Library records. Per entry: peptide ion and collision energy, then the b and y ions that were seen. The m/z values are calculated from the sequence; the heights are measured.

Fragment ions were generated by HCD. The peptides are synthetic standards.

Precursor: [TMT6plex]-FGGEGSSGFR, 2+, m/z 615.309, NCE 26
175.12	100	y(1)
322.19	4	y(2)
377.24	73	b(1)
379.21	10	y(3)
434.26	16	b(2)
466.24	10	y(4)
491.28	11	b(3)
553.27	5	y(5)
610.29	89	y(6)
620.32	80	b(4)
677.35	18	b(5)
739.34	6	y(7)
764.38	28	b(6)
796.36	17	y(8)
851.41	32	b(7)
853.38	80	y(9)
908.43	59	b(8)
1055.50	57	b(9)

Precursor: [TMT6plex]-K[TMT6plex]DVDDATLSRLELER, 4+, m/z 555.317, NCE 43
175.12	99	y(1)
294.22	11	b(1) 2+
304.16	6	y(2)
351.73	62	b(2) 2+
401.27	6	b(3) 2+
417.25	23	y(3)
451.76	4	y(7) 2+
458.78	34	b(4) 2+
508.30	4	y(8) 2+
516.29	100	b(5) 2+
520.63	6	b(10) 3+
546.29	12	y(4)
551.81	30	b(6) 2+
558.33	2	b(11) 3+
558.82	4	y(9) 2+
587.43	5	b(1)
594.34	42	y(10) 2+
601.34	11	b(12) 3+
602.33	24	b(7) 2+
651.85	18	y(11) 2+
658.88	6	b(8) 2+
659.37	22	y(5)
682.05	6	b(14) 3+
702.39	3	b(9) 2+
709.37	4	y(12) 2+
758.90	11	y(13) 2+
816.42	3	y(14) 2+
1031.58	4	b(5)

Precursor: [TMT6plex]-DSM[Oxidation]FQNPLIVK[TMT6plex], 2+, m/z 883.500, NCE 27
345.20	32	b(1)
376.28	100	y(1)
432.23	11	b(2)
475.34	77	y(2)
579.26	13	b(3)
588.43	25	y(3)
701.51	4	y(4)
726.33	8	b(4)
798.57	62	y(5)
854.39	19	b(5)
912.61	24	y(6)
968.43	36	b(6)
1040.67	8	y(7)
1178.57	10	b(8)
1187.73	5	y(8)
1291.66	15	b(9)
1334.77	1	y(9)
1390.72	13	b(10)
1421.80	4	y(10)

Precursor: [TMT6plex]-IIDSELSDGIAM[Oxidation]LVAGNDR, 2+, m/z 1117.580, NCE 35
175.12	46	y(1)
290.15	9	y(2)
343.25	88	b(1)
404.19	2	y(3)
456.34	35	b(2)
461.21	13	y(4)
532.25	21	y(5)
571.37	100	b(3)
631.32	11	y(6)
658.40	15	b(4)
744.40	12	y(7)
787.44	45	b(5)
891.44	2	y(8)
900.52	31	b(6)
962.47	4	y(9)
987.56	12	b(7)
1102.58	62	b(8)
1132.58	18	y(11)
1159.60	25	b(9)
1247.60	3	y(12)
1272.69	21	b(10)
1334.64	4	y(13)
1343.73	15	b(11)
1447.72	3	y(14)
1490.76	3	b(12)
1576.76	1	y(15)
1603.85	2	b(13)
1663.80	8	y(16)
1702.91	2	b(14)
1778.82	3	y(17)
1891.91	4	y(18)

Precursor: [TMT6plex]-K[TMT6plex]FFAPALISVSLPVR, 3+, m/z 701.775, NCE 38
175.12	25	y(1)
294.22	10	b(1) 2+
367.75	29	b(2) 2+
371.24	15	y(3)
441.29	81	b(3) 2+
476.80	84	b(4) 2+
484.32	6	y(4)
525.33	22	b(5) 2+
560.85	100	b(6) 2+
571.36	26	y(5)
576.36	2	y(11) 2+
587.43	9	b(1)
611.88	1	y(12) 2+
617.39	77	b(7) 2+
670.42	17	y(6)
673.93	25	b(8) 2+
717.45	18	b(9) 2+
734.50	7	b(2)
757.46	71	y(7)
810.50	5	b(11) 2+
870.54	37	y(8)
881.56	14	b(3)
952.60	20	b(4)
983.62	18	y(9)
1054.66	13	y(10)
1120.69	4	b(6)
1151.71	43	y(11)
1222.75	8	y(12)
1233.78	5	b(7)
1369.82	4	y(13)
1516.89	3	y(14)

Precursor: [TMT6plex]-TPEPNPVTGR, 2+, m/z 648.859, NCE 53
175.12	73	y(1)
232.14	30	y(2)
265.16	3	y(5) 2+
331.22	100	b(1)
333.19	27	y(3)
428.27	2	b(2)
432.26	6	y(4)
529.31	62	y(5)
557.31	74	b(3)
643.35	5	y(6)
654.37	3	b(4)
740.40	50	y(7)
768.41	26	b(5)
869.45	2	y(8)
966.50	7	y(9)